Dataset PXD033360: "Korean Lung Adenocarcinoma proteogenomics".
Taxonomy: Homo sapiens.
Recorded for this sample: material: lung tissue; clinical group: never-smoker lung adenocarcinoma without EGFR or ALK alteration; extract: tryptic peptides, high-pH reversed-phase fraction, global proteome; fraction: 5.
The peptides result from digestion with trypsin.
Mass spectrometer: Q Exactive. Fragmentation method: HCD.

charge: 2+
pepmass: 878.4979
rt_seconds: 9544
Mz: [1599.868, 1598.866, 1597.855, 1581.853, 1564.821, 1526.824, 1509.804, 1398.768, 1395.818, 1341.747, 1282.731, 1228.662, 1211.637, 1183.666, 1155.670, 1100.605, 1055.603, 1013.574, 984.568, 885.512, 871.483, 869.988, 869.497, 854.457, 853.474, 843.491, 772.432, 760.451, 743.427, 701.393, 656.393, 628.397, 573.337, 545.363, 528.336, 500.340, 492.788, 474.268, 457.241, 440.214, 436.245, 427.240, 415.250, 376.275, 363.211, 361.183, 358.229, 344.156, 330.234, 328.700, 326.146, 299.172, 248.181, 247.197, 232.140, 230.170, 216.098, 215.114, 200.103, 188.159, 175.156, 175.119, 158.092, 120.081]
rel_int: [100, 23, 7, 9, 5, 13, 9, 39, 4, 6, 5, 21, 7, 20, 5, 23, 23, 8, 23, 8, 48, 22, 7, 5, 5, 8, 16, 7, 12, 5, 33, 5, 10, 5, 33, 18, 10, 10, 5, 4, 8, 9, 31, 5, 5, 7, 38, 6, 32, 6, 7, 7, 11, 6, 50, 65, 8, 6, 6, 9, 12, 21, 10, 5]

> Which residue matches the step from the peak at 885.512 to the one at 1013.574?
Gap 128.062: glutamine (Q), residue mass 128.059.

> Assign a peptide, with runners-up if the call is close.
[+229.1629]-QGLQSQIAQVLEGR
How sure: 0.99
Close rivals: -

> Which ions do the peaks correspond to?
m/z 158.092: y1-NH3
m/z 175.119: y1
m/z 200.103: int. AQ
m/z 215.114: y2-NH3
m/z 216.098: int. QS
m/z 230.170: tag ion
m/z 232.140: y2
m/z 299.172: int. GLQ
m/z 330.234: a1
m/z 344.156: y3-NH3
m/z 358.229: b1
m/z 361.183: y3
m/z 415.250: b2
m/z 457.241: y4-NH3
m/z 474.268: y4
m/z 500.340: a3
m/z 528.336: b3
m/z 573.337: y5
m/z 628.397: a4
m/z 656.393: b4
m/z 701.393: y6
m/z 743.427: b5
m/z 772.432: y7
m/z 843.491: a6
m/z 853.474: b6-H2O
m/z 854.457: b6-NH3
m/z 869.497: p-H2O^2+
m/z 869.988: p-NH3^2+
m/z 871.483: b6
m/z 885.512: y8
m/z 984.568: b7
m/z 1013.574: y9
m/z 1055.603: b8
m/z 1100.605: y10
m/z 1155.670: a9
m/z 1183.666: b9
m/z 1211.637: y11-NH3
m/z 1228.662: y11
m/z 1282.731: b10
m/z 1341.747: y12
m/z 1395.818: b11
m/z 1398.768: y13